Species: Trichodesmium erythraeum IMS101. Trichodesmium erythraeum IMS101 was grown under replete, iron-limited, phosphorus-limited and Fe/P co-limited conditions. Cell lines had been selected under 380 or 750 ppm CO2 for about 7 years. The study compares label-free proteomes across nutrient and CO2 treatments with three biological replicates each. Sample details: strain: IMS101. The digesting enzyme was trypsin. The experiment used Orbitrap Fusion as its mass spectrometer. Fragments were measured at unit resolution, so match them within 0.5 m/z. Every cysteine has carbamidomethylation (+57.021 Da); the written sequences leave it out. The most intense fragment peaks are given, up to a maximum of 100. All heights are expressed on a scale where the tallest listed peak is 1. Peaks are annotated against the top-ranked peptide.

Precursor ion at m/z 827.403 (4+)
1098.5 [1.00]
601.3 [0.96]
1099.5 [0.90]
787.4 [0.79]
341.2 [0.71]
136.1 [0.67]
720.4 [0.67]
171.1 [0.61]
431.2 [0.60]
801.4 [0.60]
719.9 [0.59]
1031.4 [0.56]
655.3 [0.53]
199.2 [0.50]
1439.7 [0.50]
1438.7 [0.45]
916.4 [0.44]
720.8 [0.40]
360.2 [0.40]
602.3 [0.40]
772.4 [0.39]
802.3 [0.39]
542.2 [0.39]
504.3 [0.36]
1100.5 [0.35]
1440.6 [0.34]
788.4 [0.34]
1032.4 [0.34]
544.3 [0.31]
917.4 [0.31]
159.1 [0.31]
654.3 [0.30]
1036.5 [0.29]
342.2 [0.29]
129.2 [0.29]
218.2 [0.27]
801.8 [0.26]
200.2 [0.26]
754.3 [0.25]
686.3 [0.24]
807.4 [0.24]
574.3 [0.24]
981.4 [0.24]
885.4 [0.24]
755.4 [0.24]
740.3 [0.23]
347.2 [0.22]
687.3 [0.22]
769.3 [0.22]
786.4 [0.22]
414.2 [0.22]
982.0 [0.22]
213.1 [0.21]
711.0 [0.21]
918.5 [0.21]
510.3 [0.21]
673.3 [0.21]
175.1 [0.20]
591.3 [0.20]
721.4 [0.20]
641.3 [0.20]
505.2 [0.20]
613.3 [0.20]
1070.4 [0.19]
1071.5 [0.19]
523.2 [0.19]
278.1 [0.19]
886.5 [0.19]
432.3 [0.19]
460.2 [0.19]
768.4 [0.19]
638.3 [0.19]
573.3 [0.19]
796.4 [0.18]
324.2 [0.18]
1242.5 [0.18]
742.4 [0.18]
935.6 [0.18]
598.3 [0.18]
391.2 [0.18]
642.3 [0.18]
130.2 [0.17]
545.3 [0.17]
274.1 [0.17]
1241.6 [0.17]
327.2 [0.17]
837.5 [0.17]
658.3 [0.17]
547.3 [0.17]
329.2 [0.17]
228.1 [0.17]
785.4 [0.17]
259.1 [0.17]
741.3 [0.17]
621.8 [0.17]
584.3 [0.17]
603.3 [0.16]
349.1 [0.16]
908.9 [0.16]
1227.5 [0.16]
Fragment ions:
  218.2 y2 +AK
  347.2 y3 +E
  510.3 y4 +Y
  654.3 y6 +GS
  801.4 y7 +F
  1098.5 y10 +PSL
  1438.7 y13 +PDK
  719.9 y13 2+
  916.4 y16 2+ +ETY
  981.4 y17 2+ +E
  199.2 b2 +VV
  658.3 b6
  772.4 b7 +N
  885.4 b8 +I
  1070.4 b10 +AN
  329.2 y3-H2O
  754.3 b7-H2O
  171.1 a2
  136.1 imm(Y)
  159.1 imm(W)
  1439.7 y13 M+1
Call: VVADSWNIANYLEETYPDKPSLFGSYEAK (99%)
Mods: none; Intensity explained: 28%; From protein: Glutathione S-transferase-like (Tery_4017, Q10XI9); Taxon: Trichodesmium erythraeum; Order not fixed by the main ion series: A3-W6, A9-N10, Y11-L12, E14-Y16, P17-K19, P20-L22, G24-S25, A28-K29